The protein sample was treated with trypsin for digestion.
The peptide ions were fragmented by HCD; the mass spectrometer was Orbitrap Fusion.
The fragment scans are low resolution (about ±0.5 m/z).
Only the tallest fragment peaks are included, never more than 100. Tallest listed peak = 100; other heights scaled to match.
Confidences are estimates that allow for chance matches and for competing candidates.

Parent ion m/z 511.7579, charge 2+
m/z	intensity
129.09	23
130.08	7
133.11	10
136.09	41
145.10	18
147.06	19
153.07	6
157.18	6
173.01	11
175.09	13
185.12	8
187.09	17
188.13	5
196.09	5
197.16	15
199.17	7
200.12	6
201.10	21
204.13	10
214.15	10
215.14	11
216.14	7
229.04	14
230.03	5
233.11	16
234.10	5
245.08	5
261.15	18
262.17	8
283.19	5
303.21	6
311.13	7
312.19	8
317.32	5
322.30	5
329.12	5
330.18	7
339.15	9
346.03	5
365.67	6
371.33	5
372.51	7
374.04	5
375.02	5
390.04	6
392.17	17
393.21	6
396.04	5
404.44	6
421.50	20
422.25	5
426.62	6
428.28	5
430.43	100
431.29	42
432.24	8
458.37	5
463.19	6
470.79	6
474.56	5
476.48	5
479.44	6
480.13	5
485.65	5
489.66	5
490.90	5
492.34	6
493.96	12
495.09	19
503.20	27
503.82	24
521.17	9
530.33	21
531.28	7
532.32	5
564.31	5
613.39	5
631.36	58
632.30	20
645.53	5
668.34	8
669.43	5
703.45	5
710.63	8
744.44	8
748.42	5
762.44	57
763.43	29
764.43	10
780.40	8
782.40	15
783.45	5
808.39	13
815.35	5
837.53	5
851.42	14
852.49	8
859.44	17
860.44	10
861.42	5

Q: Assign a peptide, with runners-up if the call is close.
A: YPMTVQGAR, probability 0.99

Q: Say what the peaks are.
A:
| m/z | ion |
|---|---|
| 175.09 | y1 |
| 233.11 | a2 |
| 261.15 | b2 |
| 303.21 | y3 |
| 392.17 | b3 |
| 393.21 | b3 isotope |
| 430.43 | y8 2+ |
| 431.29 | y4 |
| 432.24 | y4 isotope |
| 530.33 | y5 |
| 531.28 | y5 isotope |
| 613.39 | y6-H2O |
| 631.36 | y6 |
| 632.30 | y6 isotope |
| 744.44 | y7-H2O |
| 762.44 | y7 |
| 763.43 | y7 isotope |
| 859.44 | y8 |
| 860.44 | y8 isotope |

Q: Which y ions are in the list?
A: y1, y3, y4, y5, y6, y7 and y8.

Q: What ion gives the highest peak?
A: Peak at m/z 430.43, assigned y8 2+: the last 8 residues (PMTVQGAR), charge 2+.

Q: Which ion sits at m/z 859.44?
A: You are looking at y8 at m/z 859.44, which corresponds to the last 8 residues (PMTVQGAR), charge 1+.